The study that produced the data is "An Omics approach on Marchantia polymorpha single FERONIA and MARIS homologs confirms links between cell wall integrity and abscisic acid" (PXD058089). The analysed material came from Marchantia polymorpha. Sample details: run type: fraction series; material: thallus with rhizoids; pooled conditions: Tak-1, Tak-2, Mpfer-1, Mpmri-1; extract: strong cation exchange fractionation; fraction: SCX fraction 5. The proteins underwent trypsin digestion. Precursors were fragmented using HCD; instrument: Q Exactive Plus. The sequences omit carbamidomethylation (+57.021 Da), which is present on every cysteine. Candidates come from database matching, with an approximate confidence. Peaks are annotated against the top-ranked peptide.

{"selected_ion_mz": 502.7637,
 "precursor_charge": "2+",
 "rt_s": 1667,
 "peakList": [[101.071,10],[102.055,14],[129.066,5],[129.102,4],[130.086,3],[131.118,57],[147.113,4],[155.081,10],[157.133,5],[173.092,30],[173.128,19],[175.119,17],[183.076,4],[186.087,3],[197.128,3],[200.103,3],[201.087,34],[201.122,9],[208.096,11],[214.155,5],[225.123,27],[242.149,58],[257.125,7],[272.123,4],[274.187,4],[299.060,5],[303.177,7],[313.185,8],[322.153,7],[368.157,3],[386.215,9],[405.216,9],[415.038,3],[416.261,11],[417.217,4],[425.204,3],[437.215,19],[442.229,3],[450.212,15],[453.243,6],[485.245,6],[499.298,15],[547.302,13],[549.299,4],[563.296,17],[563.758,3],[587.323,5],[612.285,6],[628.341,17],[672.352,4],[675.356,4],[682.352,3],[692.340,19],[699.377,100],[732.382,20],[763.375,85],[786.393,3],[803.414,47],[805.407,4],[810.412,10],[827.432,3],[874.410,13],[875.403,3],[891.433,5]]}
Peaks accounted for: 699.377 = y6-CH4SO, 763.375 = y6, 242.149 = b2, 225.123 = b2-NH3, 692.340 = y5, 437.215 = y7-H2O²⁺, 563.296 = y4, 628.341 = y5-CH4SO, 175.119 = y1, 450.212 = y3, 499.298 = y4-CH4SO, 102.055 = immonium E, 874.410 = y7-NH3, 101.071 = immonium Q, 386.215 = y3-CH4SO, 313.185 = b3, 322.153 = y2, 214.155 = a2, 891.433 = y7, 827.432 = y7-CH4SO, 442.229 = b4, 425.204 = b4-NH3
Peptide call: LQAEIQM(+15.99)R (confidence 99%)
Calculated monoisotopic mass: 1003.5121 Da
Bond coverage: 7 of 7
Observed mass: 1003.513 Da